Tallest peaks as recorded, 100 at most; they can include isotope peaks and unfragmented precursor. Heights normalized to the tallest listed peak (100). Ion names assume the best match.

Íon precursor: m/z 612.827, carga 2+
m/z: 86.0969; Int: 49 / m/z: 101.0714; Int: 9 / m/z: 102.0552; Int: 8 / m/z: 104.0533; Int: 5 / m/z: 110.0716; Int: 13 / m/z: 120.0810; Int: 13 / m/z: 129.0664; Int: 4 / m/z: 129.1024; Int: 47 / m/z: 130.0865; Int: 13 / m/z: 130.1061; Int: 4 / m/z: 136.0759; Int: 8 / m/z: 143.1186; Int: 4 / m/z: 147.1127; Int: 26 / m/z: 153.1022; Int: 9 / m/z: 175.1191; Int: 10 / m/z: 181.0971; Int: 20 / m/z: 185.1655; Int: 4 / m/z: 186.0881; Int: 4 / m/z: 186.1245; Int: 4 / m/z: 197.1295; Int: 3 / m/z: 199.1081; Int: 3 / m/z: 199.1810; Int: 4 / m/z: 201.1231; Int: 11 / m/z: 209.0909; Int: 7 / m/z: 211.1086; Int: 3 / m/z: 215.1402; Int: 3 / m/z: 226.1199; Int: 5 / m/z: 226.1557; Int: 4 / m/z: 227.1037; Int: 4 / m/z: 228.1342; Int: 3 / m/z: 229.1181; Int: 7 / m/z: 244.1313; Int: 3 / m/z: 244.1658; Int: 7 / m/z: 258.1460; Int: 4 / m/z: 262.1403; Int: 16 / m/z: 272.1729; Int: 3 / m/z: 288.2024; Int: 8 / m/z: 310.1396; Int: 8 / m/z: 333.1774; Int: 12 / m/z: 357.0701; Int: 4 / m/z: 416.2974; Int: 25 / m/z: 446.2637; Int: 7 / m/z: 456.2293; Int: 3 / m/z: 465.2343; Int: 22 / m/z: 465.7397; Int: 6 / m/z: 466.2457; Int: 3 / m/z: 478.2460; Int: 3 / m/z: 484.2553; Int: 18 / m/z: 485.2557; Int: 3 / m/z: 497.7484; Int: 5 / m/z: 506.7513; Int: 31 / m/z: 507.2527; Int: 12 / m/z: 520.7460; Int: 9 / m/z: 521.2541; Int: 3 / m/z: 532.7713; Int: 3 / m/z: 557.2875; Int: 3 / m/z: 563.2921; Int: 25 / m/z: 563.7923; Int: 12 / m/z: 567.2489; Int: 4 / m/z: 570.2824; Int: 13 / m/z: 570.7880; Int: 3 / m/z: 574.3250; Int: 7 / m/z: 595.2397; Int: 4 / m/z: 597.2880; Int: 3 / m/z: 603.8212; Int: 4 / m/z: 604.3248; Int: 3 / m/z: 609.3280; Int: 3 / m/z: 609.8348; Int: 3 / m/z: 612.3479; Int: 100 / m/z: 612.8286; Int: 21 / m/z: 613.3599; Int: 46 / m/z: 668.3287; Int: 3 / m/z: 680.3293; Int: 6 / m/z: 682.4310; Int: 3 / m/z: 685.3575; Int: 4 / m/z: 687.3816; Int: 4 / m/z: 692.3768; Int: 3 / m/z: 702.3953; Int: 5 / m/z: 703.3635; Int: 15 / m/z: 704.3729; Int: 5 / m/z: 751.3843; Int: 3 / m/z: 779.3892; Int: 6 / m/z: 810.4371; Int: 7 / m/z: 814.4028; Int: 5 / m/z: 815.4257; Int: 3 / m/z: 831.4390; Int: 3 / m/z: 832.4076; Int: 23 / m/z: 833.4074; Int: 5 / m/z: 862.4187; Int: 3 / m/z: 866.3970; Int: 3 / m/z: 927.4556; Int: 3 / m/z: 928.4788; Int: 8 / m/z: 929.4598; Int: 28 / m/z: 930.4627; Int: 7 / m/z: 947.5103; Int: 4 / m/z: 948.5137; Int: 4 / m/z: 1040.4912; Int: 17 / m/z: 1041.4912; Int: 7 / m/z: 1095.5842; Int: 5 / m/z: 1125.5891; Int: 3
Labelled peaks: [(86.0969, "Imm-L/I"), (129.1024, "y1-H2O"), (506.7513, "y9^2"), (929.4598, "y8"), (147.1127, "y1"), (563.2921, "y10^2"), (832.4076, "y7"), (465.2343, "y8^2"), (612.8286, "precursor^2"), (181.0971, "T(-h2o)P internal"), (262.1403, "y2"), (703.3635, "y6"), (130.0865, "y1-NH3"), (333.1774, "y3"), (507.2527, "y9^2 13C"), (563.7923, "y10^2 13C"), (153.1022, "T(-h2o)P-CO internal"), (101.0714, "Imm-Q"), (310.1396, "T(-h2o)PE internal"), (102.0552, "Imm-E"), (574.3250, "y5"), (930.4627, "y8 13C"), (446.2637, "y4"), (209.0909, "PE-H2O internal"), (779.3892, "b7"), (465.7397, "y8^2 13C"), (833.4074, "y7 13C"), (814.4028, "y7-H2O"), (497.7484, "y9-H2O^2"), (704.3729, "y6 13C"), (185.1655, "a2"), (603.8212, "precursor-H2O^2"), (227.1037, "PE internal"), (130.1061, "y1-H2O 13C"), (685.3575, "y6-H2O"), (199.1081, "PE-CO internal"), (197.1295, "LT(-h2o) internal"), (604.3248, "precursor-H2O^2 13C"), (1125.5891, "y10"), (597.2880, "PEEQL internal"), (244.1313, "y2-H2O"), (668.3287, "PEEQLA internal"), (456.2293, "y8-H2O^2"), (466.2457, "y8^2 13C2"), (557.2875, "y5-NH3")]
Assignment: VLT(-h2o)PEEQLADK - fairly confident
Molecular formula: C54H89N13O19
Explained intensity: 53%
Bond coverage: 10 of 10
Protein match: Eukaryotic translation initiation factor 3 subunit J (EIF3J, O75822)
Residues: 107-117
Species: Homo sapiens
Observed mass: 1223.639 Da
Order not fixed by the main ion series: none

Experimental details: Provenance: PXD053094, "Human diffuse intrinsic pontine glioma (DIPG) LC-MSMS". Organism of origin: Homo sapiens. Sample details: material: anti-Flag immunoprecipitate from whole-cell lysate; extract: Flag affinity pull-down, SDS-PAGE gel bands. enzyme=trypsin. Acquisition details: instrument Q Exactive HF, fragmentation HCD.